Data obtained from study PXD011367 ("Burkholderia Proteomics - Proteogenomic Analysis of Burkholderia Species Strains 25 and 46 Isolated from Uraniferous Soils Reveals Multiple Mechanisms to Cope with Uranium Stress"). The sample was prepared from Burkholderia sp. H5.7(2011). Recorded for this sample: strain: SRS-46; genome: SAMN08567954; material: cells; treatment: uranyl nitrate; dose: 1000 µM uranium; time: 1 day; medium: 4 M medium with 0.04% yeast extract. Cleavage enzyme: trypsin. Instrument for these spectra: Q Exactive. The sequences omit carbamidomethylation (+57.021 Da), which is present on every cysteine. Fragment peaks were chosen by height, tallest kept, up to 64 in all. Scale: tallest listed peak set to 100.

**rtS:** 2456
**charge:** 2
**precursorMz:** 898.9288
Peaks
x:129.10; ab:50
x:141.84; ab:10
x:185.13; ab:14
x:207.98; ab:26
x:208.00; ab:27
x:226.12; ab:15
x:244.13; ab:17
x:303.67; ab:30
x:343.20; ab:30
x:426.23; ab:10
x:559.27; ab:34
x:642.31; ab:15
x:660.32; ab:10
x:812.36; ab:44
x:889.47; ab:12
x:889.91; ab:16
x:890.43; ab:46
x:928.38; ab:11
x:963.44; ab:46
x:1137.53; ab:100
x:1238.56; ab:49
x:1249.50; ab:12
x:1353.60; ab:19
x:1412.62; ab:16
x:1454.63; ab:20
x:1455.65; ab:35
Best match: KDVTDTPLDFNNFRD
Confidence: 0.90
Molecular formula: C78H117N21O28; Theoretical neutral mass: 1795.8377 Da; Intensity explained: 53%; Backbone bonds with an ion: 6 of 14; Precursor neutral mass: 1795.843 Da; Order not shown by the fragments: K1-D2, P7-D9, F10-D15
Marked peaks:
226.12: b2-H2O+
244.13: b2+
343.20: b3+
426.23: b4-H2O+
559.27: b5+
642.31: b6-H2O+
660.32: b6+
812.36: y6+
889.91: p-H2O++
1137.53: y9+
1238.56: y10+
1353.60: y11+
1454.63: y12+